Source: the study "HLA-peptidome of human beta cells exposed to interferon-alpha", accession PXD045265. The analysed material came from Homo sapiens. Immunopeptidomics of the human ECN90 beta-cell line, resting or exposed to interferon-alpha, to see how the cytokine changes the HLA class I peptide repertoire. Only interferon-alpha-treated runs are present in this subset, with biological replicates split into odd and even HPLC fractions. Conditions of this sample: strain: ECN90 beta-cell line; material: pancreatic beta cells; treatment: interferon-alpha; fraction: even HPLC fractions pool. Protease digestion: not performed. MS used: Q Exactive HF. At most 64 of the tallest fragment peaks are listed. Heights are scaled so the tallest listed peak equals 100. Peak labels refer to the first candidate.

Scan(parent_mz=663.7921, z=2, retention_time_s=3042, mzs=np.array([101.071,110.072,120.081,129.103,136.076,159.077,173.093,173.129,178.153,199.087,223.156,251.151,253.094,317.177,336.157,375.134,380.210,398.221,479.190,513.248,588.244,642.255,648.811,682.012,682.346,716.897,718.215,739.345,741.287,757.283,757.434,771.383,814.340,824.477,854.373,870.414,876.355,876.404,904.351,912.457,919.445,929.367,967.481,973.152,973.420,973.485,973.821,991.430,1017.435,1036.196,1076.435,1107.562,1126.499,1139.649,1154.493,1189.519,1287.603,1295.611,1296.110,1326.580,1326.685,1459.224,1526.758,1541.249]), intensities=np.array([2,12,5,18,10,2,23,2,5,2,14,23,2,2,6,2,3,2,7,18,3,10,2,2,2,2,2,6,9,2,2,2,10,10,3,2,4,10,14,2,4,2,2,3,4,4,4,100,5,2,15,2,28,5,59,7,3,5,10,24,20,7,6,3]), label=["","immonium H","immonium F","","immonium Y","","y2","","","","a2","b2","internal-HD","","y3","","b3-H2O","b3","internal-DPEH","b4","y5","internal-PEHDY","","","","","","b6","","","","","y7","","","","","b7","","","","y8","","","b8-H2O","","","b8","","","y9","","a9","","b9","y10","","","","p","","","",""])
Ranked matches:
1) HLFDPEHDYPG, 0.99
Theoretical neutral mass: 1325.5677 Da
Mass error: +1.5 ppm
Intensity explained: 70%
Bond coverage: 8 of 10
Protein: Neuroendocrine protein 7B2 (SCG5, P05408)
Protein positions: 149-159
Taxon: Homo sapiens